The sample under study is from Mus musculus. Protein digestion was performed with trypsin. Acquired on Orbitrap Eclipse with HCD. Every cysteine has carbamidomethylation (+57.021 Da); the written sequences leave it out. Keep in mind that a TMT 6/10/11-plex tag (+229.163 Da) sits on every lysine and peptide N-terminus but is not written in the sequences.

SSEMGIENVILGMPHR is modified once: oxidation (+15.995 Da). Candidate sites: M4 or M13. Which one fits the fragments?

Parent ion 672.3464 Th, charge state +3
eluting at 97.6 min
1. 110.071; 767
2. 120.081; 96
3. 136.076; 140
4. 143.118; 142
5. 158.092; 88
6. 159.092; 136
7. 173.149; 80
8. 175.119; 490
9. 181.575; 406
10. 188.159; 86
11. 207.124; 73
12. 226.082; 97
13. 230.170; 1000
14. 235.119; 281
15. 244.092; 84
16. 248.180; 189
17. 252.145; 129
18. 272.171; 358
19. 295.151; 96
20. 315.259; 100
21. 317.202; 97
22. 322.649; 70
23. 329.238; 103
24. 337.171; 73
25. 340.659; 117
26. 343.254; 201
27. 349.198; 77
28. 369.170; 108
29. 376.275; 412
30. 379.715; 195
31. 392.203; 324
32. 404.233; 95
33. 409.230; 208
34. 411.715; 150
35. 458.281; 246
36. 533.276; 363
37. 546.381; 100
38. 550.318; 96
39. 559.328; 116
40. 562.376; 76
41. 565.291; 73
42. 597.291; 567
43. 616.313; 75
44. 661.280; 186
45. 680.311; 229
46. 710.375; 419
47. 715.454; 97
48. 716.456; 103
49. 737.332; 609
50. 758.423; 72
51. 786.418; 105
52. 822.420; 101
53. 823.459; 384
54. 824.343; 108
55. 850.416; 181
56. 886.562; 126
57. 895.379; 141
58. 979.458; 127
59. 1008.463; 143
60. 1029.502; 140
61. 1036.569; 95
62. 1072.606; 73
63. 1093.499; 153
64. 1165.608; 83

Modification site M4, peptide SSEM(+15.99)GIENVILGMPHR. A modification at M4 accounts for y5 at 597.291, y6 at 710.375 and b5 at 737.332, whereas one at M13 does not.

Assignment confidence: high
Fragment assignments:
  110.071 imm(H)
  158.092 y1-NH3
  175.119 y1
  207.124 int PH-CO
  226.082 int EN-H2O
  230.170 whole tag
  235.119 int PH
  244.092 int EN
  295.151 y2-NH3
  317.202 b1
  392.203 y3-NH3
  404.233 b2
  409.230 y3
  533.276 b3
  597.291 y5
  616.313 b4-CH4SO
  680.311 b4
  710.375 y6
  737.332 b5
  786.418 b6-CH4SO
  822.420 a6
  823.459 y7
  850.416 b6
  979.458 b7
  1029.502 b8-CH4SO
  1036.569 y9
  1093.499 b8
  1165.608 y10